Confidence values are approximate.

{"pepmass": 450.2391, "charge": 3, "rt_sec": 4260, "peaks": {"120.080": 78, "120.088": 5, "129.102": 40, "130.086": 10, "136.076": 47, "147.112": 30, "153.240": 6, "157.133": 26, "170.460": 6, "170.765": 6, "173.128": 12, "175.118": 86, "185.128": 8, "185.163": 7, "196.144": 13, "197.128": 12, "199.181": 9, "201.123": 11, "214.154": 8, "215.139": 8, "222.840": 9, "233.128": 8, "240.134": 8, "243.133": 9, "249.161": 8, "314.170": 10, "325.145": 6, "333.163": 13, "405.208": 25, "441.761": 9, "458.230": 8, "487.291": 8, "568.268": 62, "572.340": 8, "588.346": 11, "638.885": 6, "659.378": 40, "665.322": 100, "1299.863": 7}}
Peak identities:
136.08 → imm. Y
157.13 → internal-AL-CO
173.13 → internal-SL-CO
175.12 → y1
185.13 → internal-AL
201.12 → internal-SL
215.14 → internal-LE-CO
240.13 → b3-H2O
243.13 → internal-LE
314.17 → internal-LEA
333.16 → y5²⁺
405.21 → y3
458.23 → b5
487.29 → internal-LLPY
568.27 → y4
665.32 → y5
Interpretation: GSLEALLPYTER, highly likely
Matched intensity: 56%
Bond coverage: 5 of 11
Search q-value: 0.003
Observed mass: 1347.695 Da

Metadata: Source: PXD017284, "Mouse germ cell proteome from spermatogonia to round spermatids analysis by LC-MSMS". Sample from Mus musculus. Experimental condition: material: male germ cells; fraction: fraction 2. The protease used was trypsin. The peptide ions were fragmented by HCD; the mass spectrometer was Q Exactive HF.